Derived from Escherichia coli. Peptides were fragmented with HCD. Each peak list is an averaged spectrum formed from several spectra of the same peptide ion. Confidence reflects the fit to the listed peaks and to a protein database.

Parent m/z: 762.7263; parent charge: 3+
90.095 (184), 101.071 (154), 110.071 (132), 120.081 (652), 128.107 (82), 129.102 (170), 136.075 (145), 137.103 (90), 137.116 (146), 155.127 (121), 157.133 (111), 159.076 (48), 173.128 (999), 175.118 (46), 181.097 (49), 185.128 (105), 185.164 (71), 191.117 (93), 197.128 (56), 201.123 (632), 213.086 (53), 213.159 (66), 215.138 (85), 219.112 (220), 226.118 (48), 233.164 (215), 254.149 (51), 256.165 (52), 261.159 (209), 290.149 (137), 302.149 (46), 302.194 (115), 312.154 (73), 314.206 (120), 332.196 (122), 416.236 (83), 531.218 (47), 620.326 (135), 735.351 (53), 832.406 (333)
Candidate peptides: {"TVLFAALTGSLENHPDGFNFK(+8.01)": "90%"}
Calculated monoisotopic mass: 2285.1572 Da | Explained intensity: 82% | Protein match: Inhibitor of vertebrate lysozyme (ivy, P0AD59) | Position in protein: 137-157 | Protein's organism: Escherichia coli
Peak identities:
  110.071 imm(H)
  120.081 imm(F)
  137.116 y1-H2O
  155.127 y1
  157.133 int. AL-CO
  159.076 int. TG
  173.128 a2
  185.128 int. AL
  185.164 int. VL-CO
  191.117 int. FA-CO
  197.128 int. LT-H2O
  201.123 b2
  213.086 int. PD
  213.159 int. VL
  215.138 int. LT
  219.112 int. FA
  233.164 int. LF-CO
  256.165 int. AAL
  261.159 int. LF
  290.149 int. FAA
  302.194 y2
  314.206 b3
  332.196 int. LFA
  416.236 y3
  531.218 int. PDGFN
  620.326 y5
  735.351 y6
  832.406 y7